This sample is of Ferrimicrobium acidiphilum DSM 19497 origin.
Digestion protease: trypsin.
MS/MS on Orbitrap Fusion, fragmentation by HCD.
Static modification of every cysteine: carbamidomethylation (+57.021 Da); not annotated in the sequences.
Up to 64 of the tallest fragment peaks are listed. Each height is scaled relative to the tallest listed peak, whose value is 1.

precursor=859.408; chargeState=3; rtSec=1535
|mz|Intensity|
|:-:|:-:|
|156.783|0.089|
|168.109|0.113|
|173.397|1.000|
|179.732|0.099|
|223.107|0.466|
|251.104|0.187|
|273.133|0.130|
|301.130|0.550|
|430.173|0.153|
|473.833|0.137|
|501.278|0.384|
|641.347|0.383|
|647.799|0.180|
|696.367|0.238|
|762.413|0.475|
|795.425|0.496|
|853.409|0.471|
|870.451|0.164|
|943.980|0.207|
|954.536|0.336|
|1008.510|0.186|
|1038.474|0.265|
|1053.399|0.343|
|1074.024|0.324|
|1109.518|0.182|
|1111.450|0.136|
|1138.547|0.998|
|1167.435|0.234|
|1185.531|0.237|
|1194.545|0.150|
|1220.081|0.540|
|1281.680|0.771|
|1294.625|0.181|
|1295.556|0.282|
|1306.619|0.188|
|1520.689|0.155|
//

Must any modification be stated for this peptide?
No modifications to list.

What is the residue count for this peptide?
Peptide length = 23 residues.

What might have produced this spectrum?
  HYEMEFTDGGKPTEPLKDTGPAR: firm, 99%

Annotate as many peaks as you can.
1138.55	y21^2+
1281.68	y12
301.13	b2
1220.08	y22^2+
762.41	y15^2+
853.41	precursor-18^3+
501.28	y5
641.35	y12^2+
1053.40	b8
954.54	y9
1074.02	y20^2+
1038.47	b18^2+
1167.44	b10
943.98	y18^2+
1008.51	y19^2+
870.45	y17^2+
430.17	b3
273.13	a2

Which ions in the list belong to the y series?
y5, y9, y12, y15, y17, y18, y19, y20, y21 and y22.